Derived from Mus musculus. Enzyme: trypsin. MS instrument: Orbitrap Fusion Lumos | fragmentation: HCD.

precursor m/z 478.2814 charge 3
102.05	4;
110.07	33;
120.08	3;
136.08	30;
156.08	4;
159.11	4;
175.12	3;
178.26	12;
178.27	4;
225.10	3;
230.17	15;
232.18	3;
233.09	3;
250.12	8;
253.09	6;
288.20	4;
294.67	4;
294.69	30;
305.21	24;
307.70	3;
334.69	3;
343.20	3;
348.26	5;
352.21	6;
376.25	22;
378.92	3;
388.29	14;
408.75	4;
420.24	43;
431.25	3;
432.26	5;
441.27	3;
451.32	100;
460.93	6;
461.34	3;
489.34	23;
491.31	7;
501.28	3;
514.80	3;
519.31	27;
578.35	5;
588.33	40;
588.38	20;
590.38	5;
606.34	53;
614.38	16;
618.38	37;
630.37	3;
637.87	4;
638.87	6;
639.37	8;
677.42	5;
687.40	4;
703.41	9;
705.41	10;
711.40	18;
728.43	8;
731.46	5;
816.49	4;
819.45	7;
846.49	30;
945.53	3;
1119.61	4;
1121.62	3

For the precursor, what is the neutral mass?
The neutral mass is 1431.822 Da, from (m/z − 1.00728) × 3.

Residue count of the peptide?
The peptide has 7 residues.

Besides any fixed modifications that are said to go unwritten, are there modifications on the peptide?
Yes, this peptide has a TMTpro tag on the N-terminus and a TMTpro tag on K7.

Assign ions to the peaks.
y1 +K[+304.2071]: 451.32
y2 +Y: 614.38
y2(2+): 307.70
y3 +N: 728.43
b1 +[+304.2071]-D: 420.24
b2 +V: 519.31
b3 +S: 606.34
b4 +V: 705.41
b5 +N: 819.45
y3-NH3: 711.40
b3-H2O: 588.33
b4-H2O: 687.40
a2: 491.31
a3: 578.35
a4: 677.42
immonium Y: 136.08
tag ion: 305.21

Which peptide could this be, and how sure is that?
[+304.2071]-DVSVNYK[+304.2071], probability 0.98
Apparently also in the isolation window: [+304.2071]-ALELDHK[+304.2071] (3+), giving b2 489.34, y2 588.38, b3 618.38, y3 703.41, b4 731.46, y4 816.49, b5 846.49, y5 945.53